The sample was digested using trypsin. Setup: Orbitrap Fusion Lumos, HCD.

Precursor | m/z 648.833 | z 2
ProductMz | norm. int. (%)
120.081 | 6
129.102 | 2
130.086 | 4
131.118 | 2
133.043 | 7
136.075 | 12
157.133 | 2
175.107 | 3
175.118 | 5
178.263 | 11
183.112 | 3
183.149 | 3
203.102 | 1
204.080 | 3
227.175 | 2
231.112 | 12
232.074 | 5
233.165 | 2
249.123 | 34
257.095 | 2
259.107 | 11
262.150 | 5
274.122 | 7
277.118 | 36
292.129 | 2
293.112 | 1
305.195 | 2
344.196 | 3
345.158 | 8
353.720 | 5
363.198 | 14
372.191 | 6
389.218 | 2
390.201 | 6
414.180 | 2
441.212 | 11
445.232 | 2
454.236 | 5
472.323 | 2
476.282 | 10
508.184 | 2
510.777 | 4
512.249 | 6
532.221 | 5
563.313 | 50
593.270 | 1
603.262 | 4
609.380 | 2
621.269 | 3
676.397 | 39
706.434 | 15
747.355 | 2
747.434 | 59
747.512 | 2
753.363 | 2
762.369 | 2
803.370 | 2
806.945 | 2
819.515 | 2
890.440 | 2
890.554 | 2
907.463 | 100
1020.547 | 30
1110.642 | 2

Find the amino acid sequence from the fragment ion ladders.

Precursor neutral mass is 1295.651 Da (m/z 648.833, charge state 2+).

Starting from water plus a proton (19.018), the y series reads from the C-terminus:
y1 175.118: +156.100 = R
y2 262.150: +87.032 = S
y3 363.198: +101.048 = T
y4 476.282: +113.084 = L/I
y5 563.313: +87.031 = S
y6 676.397: +113.084 = L/I
y7 747.434: +71.037 = A
y8 907.463: +160.029 = C(+57.02)
y9 1020.547: +113.084 = L/I
From the final y ion to the whole peptide (MH+): 276.11 = a gap that fits E + F (order open)

The b series goes from the N-terminus, and its starting value is a proton (1.007):
b2 277.118: +276.111 = a gap that fits E + F (order open)
b3 390.201: +113.083 = L/I
b5 621.269: +231.068 = a gap that fits A + C(+57.02) (order open)

That gives [276.111 Da]LC(cam)ALSLTSR; these steps do not settle the rest. Each L may be isoleucine.

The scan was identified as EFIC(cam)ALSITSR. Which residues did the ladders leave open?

276.111 = EF (calculated 276.111)
The peptide's calculated mass is 1295.654 Da.

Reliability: 99%
Peak annotations:
120.081 → immonium F
133.043 → immonium C(cam)
175.118 → y1+
204.080 → internal C(cam)A-CO
232.074 → internal C(cam)A
249.123 → a2+
259.107 → b2-H2O+
262.150 → y2+
274.122 → internal IC(cam)
277.118 → b2+
345.158 → internal IC(cam)A
363.198 → y3+
372.191 → b3-H2O+
390.201 → b3+
445.232 → y8-H2O++
454.236 → y8++
476.282 → y4+
510.777 → y9++
532.221 → b4-H2O+
563.313 → y5+
593.270 → a5+
603.262 → b5-H2O+
621.269 → b5+
676.397 → y6+
747.434 → y7+
803.370 → b7-H2O+
890.440 → y8-NH3+
907.463 → y8+
1020.547 → y9+